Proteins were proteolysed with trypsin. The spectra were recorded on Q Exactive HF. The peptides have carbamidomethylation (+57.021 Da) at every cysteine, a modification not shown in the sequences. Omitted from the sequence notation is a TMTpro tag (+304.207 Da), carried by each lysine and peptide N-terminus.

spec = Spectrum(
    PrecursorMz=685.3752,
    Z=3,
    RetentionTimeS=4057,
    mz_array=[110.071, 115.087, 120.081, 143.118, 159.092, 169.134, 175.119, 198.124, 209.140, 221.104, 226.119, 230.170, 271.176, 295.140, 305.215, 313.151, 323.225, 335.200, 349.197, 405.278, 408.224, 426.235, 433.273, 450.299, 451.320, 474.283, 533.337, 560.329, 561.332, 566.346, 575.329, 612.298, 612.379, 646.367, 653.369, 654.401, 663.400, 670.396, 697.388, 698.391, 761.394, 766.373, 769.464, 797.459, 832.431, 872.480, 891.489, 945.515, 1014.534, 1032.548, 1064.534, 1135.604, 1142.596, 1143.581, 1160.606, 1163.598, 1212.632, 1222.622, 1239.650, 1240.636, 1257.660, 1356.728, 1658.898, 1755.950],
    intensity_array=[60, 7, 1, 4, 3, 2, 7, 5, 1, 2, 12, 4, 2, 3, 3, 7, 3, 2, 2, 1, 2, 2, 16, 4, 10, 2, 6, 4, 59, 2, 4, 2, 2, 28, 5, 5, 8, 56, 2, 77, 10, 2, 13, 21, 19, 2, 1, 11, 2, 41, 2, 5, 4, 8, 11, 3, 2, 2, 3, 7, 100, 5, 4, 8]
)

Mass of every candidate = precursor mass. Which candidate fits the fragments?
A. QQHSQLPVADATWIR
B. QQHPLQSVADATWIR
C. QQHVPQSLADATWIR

Answer: C (QQHVPQSLADATWIR).

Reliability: 99%
Labelled peaks: y1+ 175.119, y3+ 474.283, y4+ 575.329, y5+ 646.367, y6+ 761.394, y7+ 832.431, y8+ 945.515, y9+ 1032.548, y10+ 1160.606, y11+ 1257.660, y12+ 1356.728, b1+ 433.273, b2+ 561.332, b3+ 698.391, b4+ 797.459, y2-NH3+ 271.176, y9-H2O+ 1014.534, y10-H2O+ 1142.596, y10-NH3+ 1143.581, y11-H2O+ 1239.650, y11-NH3+ 1240.636, a1+ 405.278, a2+ 533.337, a3+ 670.396, a4+ 769.464, internal-PQ-CO 198.124, internal-PQ 226.119, internal-PQS-H2O 295.140, internal-PQS 313.151, internal-PQSL 426.235, internal-PQSLAD 612.298, Imm-H 110.071, Imm-W 159.092, whole tag 305.215